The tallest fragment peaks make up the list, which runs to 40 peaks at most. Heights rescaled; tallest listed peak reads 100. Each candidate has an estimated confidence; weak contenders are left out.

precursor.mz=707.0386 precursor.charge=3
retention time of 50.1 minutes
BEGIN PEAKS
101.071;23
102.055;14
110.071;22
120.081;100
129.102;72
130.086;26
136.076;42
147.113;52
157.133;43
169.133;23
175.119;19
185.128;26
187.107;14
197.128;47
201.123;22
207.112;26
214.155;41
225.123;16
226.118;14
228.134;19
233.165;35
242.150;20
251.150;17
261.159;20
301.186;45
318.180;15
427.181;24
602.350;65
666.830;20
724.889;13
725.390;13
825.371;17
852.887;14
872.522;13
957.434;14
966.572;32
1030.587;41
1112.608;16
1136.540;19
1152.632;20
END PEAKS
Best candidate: QLSDVQGDFVGTAAKPGTSLK (high, 90%)
PTMs: none; Molecular formula: C92H151N25O32; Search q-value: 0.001; Residues whose order the peaks leave open: Q1-L2, S3-Q6, G7-V10, G11-T12, A13-K15, P16-L20
Fragment ions:
y1 147.113
y6 602.350
y9 872.522
y11 1030.587
y15++ 724.889
b2 242.150
y1-H2O 129.102
y1-NH3 130.086
b2-NH3 225.123
b4-NH3 427.181
b8-H2O 825.371
a1 101.071
a2 214.155
a3 301.186
internal LS 201.123
internal VQ 228.134
Imm-F 120.081
y15++ 13C 725.390

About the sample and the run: organism=Drosophila melanogaster. Peptides were produced with trypsin as the protease. Instrument: Q Exactive; fragmentation: HCD.